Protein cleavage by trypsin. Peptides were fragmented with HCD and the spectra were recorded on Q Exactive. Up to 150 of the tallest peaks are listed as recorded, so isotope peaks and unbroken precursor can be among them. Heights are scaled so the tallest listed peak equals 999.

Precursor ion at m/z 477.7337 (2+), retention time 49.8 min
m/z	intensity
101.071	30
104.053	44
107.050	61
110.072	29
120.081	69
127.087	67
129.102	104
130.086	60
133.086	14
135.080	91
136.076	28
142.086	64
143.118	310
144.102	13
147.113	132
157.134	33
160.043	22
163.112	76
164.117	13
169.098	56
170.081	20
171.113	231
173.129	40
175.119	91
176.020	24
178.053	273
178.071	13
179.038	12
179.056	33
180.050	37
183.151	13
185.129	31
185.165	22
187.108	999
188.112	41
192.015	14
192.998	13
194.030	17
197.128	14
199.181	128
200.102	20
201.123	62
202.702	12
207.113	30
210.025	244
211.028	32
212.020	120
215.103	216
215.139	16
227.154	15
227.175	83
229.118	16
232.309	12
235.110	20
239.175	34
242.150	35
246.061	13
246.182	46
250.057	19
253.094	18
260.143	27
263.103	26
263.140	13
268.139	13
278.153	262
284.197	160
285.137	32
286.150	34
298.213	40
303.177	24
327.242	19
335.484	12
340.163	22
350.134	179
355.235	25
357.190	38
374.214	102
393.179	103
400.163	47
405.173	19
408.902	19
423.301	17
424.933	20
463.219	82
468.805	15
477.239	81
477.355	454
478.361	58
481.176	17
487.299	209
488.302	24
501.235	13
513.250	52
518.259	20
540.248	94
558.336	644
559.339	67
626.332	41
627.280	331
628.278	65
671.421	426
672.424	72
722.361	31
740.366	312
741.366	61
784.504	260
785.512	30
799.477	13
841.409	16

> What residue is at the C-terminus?
Lysine (K).

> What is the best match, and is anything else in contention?
DVISFDMK, 99%

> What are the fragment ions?
104.053,Imm-M
120.081,Imm-F
129.102,y1-H2O
130.086,y1-NH3
147.113,y1
187.108,a2
188.112,a2 13C
215.103,b2
260.143,y2-H2O
278.153,y2
350.134,internal SFD
393.179,y3
463.219,internal ISFD
481.176,internal SFDM
540.248,y4
627.280,y5
628.278,y5 13C
740.366,y6
741.366,y6 13C
Another precursor seems to contribute: GILLALAQR (2+, m/z 477.81): b2 171.113, y1 175.119, b3 284.197, y2 303.177, y3 374.214, y4 487.299, y5 558.336, y6 671.421, y7 784.504